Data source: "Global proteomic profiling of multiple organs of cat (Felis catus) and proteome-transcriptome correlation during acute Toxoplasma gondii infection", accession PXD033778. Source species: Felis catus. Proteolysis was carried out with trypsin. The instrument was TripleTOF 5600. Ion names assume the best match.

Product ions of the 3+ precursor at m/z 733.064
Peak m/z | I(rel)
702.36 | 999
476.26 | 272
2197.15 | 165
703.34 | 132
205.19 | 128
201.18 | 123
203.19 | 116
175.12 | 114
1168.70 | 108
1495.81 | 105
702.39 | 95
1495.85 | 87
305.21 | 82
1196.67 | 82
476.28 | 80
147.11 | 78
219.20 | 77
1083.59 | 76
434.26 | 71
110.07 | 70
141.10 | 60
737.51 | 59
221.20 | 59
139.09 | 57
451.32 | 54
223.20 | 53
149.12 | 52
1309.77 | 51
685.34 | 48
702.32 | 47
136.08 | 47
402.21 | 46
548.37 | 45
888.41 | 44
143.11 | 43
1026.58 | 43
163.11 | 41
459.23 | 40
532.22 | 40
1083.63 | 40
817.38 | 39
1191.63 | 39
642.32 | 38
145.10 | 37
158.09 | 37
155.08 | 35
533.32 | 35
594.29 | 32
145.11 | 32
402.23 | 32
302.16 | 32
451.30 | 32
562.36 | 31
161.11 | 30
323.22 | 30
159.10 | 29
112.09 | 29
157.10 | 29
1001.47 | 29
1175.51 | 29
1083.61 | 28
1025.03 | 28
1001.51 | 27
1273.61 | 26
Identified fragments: imm R-17 at 112.09; y1-17 at 158.09; y1 at 175.12; whole tag at 305.21; y3-17 at 402.21; y4-17 at 459.23; y4 at 476.26; y6-17 at 685.34; y6 at 702.36; b1 at 737.51; y7 at 817.38; y8 at 888.41; y9 at 1001.51; b3 at 1026.58; b4 at 1083.61; a5 at 1168.70; b5 at 1196.67; b6 at 1309.77; b8 at 1495.85
Ranked matches:
1. [iTRAQ8plex]-K[iTRAQ8plex]EC[Carbamidomethyl]GILADPEGPFR - 0.99
Mods: an iTRAQ 8-plex tag on the N-terminus, an iTRAQ 8-plex tag on K1 and carbamidomethylation on C3
Calculated monoisotopic mass: 2196.1822 Da
Intensity explained: 47%
Cleavages seen: 9 of 13
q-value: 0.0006
Protein: VWFD domain-containing protein (FCGBP, A0ABI8AHQ9)
Species: Felis catus
Neutral mass: 2196.170 Da